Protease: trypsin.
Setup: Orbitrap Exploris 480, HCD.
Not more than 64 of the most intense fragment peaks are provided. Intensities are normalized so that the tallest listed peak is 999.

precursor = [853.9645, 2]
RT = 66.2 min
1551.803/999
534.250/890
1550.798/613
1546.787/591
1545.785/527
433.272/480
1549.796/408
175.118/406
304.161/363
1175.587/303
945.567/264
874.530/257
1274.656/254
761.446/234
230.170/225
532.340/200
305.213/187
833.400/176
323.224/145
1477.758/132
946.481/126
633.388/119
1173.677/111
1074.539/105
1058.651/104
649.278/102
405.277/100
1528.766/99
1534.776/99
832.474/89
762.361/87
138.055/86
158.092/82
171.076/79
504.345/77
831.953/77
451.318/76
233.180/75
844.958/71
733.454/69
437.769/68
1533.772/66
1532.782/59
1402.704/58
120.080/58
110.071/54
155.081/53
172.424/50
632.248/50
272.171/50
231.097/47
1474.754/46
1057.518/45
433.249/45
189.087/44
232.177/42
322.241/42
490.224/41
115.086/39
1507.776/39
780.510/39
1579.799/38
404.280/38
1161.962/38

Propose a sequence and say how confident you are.
(+304.21)-QVTQLAIDTEER [99%]

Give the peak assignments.
y1: 175.118
y2: 304.161
y4: 534.250
y5: 649.278
y6: 762.361
y7: 833.400
y8: 946.481
y9: 1074.539
y10: 1175.587
y11: 1274.656
b1: 433.272
b2: 532.340
b3: 633.388
b4: 761.446
b5: 874.530
b6: 945.567
b7: 1058.651
b8: 1173.677
y1-NH3: 158.092
y5-NH3: 632.248
y9-NH3: 1057.518
a1: 405.277
a2: 504.345
a4: 733.454
parent-H2O 2+: 844.958
internal-TE: 231.097
intact tag: 305.213

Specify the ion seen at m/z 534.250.
The peak at m/z 534.250 belongs to y4, i.e. the last 4 residues (TEER), charge 1+.

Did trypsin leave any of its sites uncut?
No missed cleavages.

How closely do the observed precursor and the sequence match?
The m/z should be 853.9658 in theory, so the error is -1.6 ppm.